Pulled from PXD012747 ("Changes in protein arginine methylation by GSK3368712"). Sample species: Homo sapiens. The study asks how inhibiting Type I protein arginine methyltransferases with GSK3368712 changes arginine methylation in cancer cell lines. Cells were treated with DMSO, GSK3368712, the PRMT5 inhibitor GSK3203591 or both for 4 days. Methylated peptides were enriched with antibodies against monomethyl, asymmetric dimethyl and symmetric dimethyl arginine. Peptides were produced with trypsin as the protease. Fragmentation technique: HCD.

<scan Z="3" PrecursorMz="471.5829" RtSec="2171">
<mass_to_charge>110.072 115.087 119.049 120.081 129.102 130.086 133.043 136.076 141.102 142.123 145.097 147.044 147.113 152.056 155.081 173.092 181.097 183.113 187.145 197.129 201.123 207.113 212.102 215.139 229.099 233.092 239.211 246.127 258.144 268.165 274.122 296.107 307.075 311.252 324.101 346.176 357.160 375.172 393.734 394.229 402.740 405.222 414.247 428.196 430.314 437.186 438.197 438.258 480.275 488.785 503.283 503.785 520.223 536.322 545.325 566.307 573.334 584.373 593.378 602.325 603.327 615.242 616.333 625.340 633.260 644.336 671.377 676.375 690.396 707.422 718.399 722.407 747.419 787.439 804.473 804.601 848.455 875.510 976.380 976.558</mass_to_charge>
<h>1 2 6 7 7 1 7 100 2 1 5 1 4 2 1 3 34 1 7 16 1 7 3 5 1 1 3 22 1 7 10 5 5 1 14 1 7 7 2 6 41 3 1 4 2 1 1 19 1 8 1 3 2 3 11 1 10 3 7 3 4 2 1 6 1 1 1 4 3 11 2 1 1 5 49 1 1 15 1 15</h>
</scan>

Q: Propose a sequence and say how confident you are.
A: YC(+57.02)LTAPNYR(+14.02)LK (confident, 99%)

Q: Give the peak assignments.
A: y1+ at 147.113; y3+ at 430.314; y4+ at 593.378; y5+ at 707.422; y6+ at 804.473; y6++ at 402.740; y7+ at 875.510; y7++ at 438.258; y8+ at 976.558; y8++ at 488.785; y9++ at 545.325; y10++ at 625.340; b2+ at 324.101; b3+ at 437.186; y1-H2O+ at 129.102; y1-NH3+ at 130.086; y5-NH3+ at 690.396; y6-NH3++ at 394.229; y8-NH3++ at 480.275; y9-H2O++ at 536.322; y10-H2O++ at 616.333; b4-H2O+ at 520.223; a2+ at 296.107; int. TA-CO at 145.097; int. TA-H2O at 155.081; int. TA at 173.092; int. LT-CO at 187.145; int. LT-H2O at 197.129; int. PN at 212.102; int. LT at 215.139; int. C(+57.02)L-CO at 246.127; int. C(+57.02)L at 274.122; int. C(+57.02)LT-H2O at 357.160; int. C(+57.02)LT at 375.172; immonium C(cam) at 133.043; immonium Y at 136.076

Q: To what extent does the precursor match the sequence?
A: A theoretical m/z of 471.5833 puts the error at -0.9 ppm.